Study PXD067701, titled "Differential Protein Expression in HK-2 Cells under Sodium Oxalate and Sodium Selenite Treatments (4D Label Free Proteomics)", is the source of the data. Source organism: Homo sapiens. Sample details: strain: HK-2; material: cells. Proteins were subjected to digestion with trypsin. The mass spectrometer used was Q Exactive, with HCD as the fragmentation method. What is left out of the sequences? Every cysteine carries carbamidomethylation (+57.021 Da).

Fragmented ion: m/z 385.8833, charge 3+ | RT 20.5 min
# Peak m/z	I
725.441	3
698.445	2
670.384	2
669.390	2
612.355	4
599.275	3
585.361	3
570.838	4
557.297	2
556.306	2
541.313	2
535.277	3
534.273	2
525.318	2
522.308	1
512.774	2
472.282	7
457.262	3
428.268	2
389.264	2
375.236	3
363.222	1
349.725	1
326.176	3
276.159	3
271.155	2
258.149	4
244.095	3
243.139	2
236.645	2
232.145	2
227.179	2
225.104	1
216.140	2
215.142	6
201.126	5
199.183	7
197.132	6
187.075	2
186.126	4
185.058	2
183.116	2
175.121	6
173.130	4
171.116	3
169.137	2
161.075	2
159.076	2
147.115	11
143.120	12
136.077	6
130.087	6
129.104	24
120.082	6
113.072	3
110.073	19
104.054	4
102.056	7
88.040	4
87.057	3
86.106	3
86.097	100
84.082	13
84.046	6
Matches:
1. IEGMLSHQLK (0.75)
Measured neutral mass: 1154.628 Da
Peak identities: 84.05: immonium E-H2O, 84.08: immonium K-NH3, 86.10: immonium L/I, 102.06: immonium E, 104.05: immonium M, 110.07: immonium H, 129.10: y(1)-H2O, 130.09: y(1)-NH3, 147.12: y(1), 173.13: internal LS-CO, 183.12: internal LS-H2O, 187.08: internal EG, 201.13: internal LS, 215.14: a(2), 243.14: b(2), 363.22: y(6)++, 457.26: y(8)++, 512.77: y(9)-H2O++, 525.32: y(4), 612.36: y(5), 725.44: y(6)